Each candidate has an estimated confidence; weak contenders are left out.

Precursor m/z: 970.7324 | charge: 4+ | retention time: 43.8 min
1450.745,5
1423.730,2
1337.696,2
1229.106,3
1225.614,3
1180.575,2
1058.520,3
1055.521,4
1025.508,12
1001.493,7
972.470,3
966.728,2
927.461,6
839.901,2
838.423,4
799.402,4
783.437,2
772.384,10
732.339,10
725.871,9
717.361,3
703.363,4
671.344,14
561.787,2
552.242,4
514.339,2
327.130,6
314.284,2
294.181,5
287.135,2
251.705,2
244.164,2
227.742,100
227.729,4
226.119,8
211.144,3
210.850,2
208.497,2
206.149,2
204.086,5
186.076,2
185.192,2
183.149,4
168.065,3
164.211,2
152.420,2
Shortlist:
1. LPENFMPPVPITSPIMNPGGDPQPQGLQQQPSASGPR (prob. 90%)
Calculated monoisotopic mass: 3878.9084 Da; Error: -2.0 ppm; Explained intensity: 40%; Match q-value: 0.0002
Ion assignments: 183.149 a(2), 211.144 b(2), 294.181 int. PPV, 327.130 int. PGGD, 552.242 int. PGGDPQ, 671.344 y(7), 717.361 y(14)-NH3++, 725.871 y(14)++, 732.339 b(6), 799.402 y(8), 838.423 y(16)++, 927.461 y(9), 1001.493 y(20)++, 1025.508 b(9), 1055.521 y(10), 1058.520 y(21)++, 1180.575 y(23)++, 1225.614 y(12), 1229.106 y(24)++, 1423.730 b(13), 1450.745 y(14)

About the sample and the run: Digestion protease: trypsin. How were the ions fragmented? By HCD.